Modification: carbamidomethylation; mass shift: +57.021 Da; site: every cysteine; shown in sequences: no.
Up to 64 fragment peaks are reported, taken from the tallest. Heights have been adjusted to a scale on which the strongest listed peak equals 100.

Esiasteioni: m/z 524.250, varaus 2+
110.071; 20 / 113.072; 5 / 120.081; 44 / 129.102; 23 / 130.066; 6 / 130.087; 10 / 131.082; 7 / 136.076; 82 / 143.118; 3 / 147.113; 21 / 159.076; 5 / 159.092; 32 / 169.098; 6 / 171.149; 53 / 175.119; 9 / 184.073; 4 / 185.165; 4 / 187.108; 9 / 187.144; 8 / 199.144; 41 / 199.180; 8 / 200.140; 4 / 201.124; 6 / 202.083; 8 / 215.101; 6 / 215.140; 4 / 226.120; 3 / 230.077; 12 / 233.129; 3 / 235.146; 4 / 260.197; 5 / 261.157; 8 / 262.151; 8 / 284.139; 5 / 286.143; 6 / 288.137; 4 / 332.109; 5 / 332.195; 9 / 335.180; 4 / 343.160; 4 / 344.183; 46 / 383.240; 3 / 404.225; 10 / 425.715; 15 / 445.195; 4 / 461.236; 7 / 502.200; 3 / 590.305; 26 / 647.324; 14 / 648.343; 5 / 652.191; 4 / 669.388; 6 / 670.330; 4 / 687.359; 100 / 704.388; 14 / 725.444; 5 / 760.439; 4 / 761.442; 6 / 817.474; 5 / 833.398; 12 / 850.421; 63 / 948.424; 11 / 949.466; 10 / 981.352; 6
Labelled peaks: 129.102 y1-H2O+ | 130.087 y1-NH3+ | 147.113 y1+ | 159.092 Imm-W | 187.108 a2+ | 215.101 b2+ | 261.157 y2+ | 332.195 y3+ | 461.236 y4+ | 647.324 y5+ | 833.398 y6+ | 948.424 y7+
Call: VDWWEANK
Confidence: secure, 99%
Modifications: none; Formula: C49H66N12O14; Calculated monoisotopic mass: 1046.4821 Da; Matched intensity: 18%; Bond coverage: 7 of 7; Neutral mass: 1046.485 Da

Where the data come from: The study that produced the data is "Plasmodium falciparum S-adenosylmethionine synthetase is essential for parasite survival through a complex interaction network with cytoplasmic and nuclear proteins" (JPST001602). The sample: organism: Plasmodium falciparum; strain: NF54; extract: streptavidin pull-down of biotinylated proteins; method: nanoLC-MS/MS Orbitrap Exploris 480 DDA positive mode. Proteins were cut into peptides with trypsin. Frag. method: HCD.